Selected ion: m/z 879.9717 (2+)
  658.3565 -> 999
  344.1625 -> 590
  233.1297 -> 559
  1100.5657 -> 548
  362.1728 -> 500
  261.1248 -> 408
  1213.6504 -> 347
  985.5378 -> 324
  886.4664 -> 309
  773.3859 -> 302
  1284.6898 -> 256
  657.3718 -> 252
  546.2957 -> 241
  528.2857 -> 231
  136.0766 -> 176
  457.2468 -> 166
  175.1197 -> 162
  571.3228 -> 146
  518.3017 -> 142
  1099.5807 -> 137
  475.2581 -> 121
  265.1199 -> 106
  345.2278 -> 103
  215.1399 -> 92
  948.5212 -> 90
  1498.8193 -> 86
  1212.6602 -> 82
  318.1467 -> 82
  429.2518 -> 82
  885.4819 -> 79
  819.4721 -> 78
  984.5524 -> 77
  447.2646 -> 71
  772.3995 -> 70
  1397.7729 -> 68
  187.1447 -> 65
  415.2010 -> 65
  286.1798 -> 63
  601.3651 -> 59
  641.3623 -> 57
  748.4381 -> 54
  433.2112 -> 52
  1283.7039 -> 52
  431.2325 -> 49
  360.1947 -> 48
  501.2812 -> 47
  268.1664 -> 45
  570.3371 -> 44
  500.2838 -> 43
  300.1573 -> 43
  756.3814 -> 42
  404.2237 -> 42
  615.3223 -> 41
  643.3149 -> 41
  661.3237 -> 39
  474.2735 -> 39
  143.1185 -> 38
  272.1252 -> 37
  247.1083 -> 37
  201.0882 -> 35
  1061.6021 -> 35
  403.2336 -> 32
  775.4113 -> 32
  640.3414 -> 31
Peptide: PYTLAIDVLDSPQ[+0.9840]AVR [firm]
Mods: deamidation on Q13; Theoretical neutral mass: 1757.9200 Da; Matched intensity: 79%; Backbone bonds with an ion: 13 of 15; Order not fixed by the main ion series: P1-Y2, A14-V15
Ions assigned:
  658.3565 -> 999 = y6
  344.1625 -> 590 = b3-H2O
  233.1297 -> 559 = a2
  1100.5657 -> 548 = y10
  362.1728 -> 500 = b3
  261.1248 -> 408 = b2
  1213.6504 -> 347 = y11
  985.5378 -> 324 = y9
  886.4664 -> 309 = y8
  773.3859 -> 302 = y7
  1284.6898 -> 256 = y12
  657.3718 -> 252 = n/a
  546.2957 -> 241 = b5
  528.2857 -> 231 = b5-H2O
  136.0766 -> 176 = immonium Y
  457.2468 -> 166 = b4-H2O
  175.1197 -> 162 = y1
  571.3228 -> 146 = y5
  518.3017 -> 142 = a5
  1099.5807 -> 137 = n/a
  475.2581 -> 121 = b4
  265.1199 -> 106 = int. YT
  345.2278 -> 103 = y3
  215.1399 -> 92 = int. TL
  948.5212 -> 90 = n/a
  1498.8193 -> 86 = y14
  1212.6602 -> 82 = n/a
  318.1467 -> 82 = n/a
  429.2518 -> 82 = n/a
  885.4819 -> 79 = n/a
  819.4721 -> 78 = n/a
  984.5524 -> 77 = n/a
  447.2646 -> 71 = a4
  772.3995 -> 70 = n/a
  1397.7729 -> 68 = y13
  187.1447 -> 65 = int. TL-CO
  415.2010 -> 65 = n/a
  286.1798 -> 63 = int. TLA
  601.3651 -> 59 = n/a
  641.3623 -> 57 = n/a
  748.4381 -> 54 = n/a
  433.2112 -> 52 = n/a
  1283.7039 -> 52 = n/a
  431.2325 -> 49 = n/a
  360.1947 -> 48 = n/a
  501.2812 -> 47 = n/a
  268.1664 -> 45 = int. TLA-H2O
  570.3371 -> 44 = n/a
  500.2838 -> 43 = n/a
  300.1573 -> 43 = int. AID
  756.3814 -> 42 = n/a
  404.2237 -> 42 = n/a
  615.3223 -> 41 = n/a
  643.3149 -> 41 = n/a
  661.3237 -> 39 = n/a
  474.2735 -> 39 = y4
  143.1185 -> 38 = n/a
  272.1252 -> 37 = n/a
  247.1083 -> 37 = int. YT-H2O
  201.0882 -> 35 = int. Q[+0.9840]A
  1061.6021 -> 35 = n/a
  403.2336 -> 32 = n/a
  775.4113 -> 32 = n/a
  640.3414 -> 31 = y6-H2O

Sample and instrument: Sample species: Homo sapiens. The fragments were produced by HCD.